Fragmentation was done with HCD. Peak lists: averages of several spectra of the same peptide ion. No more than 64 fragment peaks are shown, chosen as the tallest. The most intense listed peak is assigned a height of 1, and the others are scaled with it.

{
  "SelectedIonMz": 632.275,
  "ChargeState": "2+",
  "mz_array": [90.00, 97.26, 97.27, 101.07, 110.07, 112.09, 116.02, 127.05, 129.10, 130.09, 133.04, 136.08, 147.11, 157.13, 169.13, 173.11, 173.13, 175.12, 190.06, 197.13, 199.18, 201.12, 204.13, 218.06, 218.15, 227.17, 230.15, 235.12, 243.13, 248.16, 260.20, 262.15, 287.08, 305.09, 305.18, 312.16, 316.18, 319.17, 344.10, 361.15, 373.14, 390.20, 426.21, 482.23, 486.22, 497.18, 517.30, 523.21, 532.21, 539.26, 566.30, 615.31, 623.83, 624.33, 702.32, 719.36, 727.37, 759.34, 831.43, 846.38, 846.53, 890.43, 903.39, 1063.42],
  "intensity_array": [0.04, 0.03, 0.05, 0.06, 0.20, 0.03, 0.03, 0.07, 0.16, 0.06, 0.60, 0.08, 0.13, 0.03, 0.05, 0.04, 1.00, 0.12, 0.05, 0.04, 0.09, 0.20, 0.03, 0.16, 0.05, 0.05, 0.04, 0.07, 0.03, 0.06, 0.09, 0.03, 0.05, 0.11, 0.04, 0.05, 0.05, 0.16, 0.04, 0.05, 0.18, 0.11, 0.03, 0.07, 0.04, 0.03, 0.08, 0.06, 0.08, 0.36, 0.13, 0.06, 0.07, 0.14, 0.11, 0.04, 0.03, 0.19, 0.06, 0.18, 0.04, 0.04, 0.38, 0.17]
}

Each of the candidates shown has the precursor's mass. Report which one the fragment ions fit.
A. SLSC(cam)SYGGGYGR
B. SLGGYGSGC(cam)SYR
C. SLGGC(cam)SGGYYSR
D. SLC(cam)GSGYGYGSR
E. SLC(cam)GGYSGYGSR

D, that is, SLC(cam)GSGYGYGSR.

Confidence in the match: 99%
Fragment assignments: 173.13 [a(2)], 133.04 [C(cam) immonium], 903.39 [y(9)], 539.26 [y(5)], 201.12 [b(2)], 759.34 [y(7)], 846.38 [y(8)], 1063.42 [y(10)], 218.06 [int(C(cam)G)], 319.17 [y(3)], 175.12 [y(1)], 702.32 [y(6)], 305.09 [int(C(cam)GS)], 532.21 [y(10)++], 136.08 [Y immonium], 482.23 [y(4)], 523.21 [y(10)-H2O++], 287.08 [int(C(cam)GS-H2O)], 190.06 [int(C(cam)G-CO)], 361.15 [b(3)], 262.15 [y(2)], 112.09 [R-NH3 immonium]